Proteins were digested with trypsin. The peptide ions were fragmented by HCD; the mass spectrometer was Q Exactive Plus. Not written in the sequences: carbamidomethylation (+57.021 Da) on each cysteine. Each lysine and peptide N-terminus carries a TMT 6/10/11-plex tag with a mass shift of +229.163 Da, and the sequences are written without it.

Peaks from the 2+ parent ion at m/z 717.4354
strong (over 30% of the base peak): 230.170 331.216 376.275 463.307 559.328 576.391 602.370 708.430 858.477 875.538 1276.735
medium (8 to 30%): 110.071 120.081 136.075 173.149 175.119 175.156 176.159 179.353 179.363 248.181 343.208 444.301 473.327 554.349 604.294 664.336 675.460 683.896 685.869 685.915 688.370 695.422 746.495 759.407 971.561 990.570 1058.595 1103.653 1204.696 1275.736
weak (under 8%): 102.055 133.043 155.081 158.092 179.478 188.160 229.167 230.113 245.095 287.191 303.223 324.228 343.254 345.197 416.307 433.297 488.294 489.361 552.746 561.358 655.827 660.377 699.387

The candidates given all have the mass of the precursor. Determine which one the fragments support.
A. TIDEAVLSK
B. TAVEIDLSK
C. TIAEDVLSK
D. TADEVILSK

Result: A, TIDEAVLSK.

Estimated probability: 99%
Peak assignments: 376.28 y1, 463.31 y2, 576.39 y3, 675.46 y4, 746.50 y5, 875.54 y6, 990.57 y7, 1103.65 y8, 331.22 b1, 444.30 b2, 559.33 b3, 688.37 b4, 759.41 b5, 858.48 b6, 971.56 b7, 1058.60 b8, 303.22 a1, 416.31 a2, 660.38 a4, 708.43 precursor-H2O²⁺, 102.06 imm E, 230.17 intact tag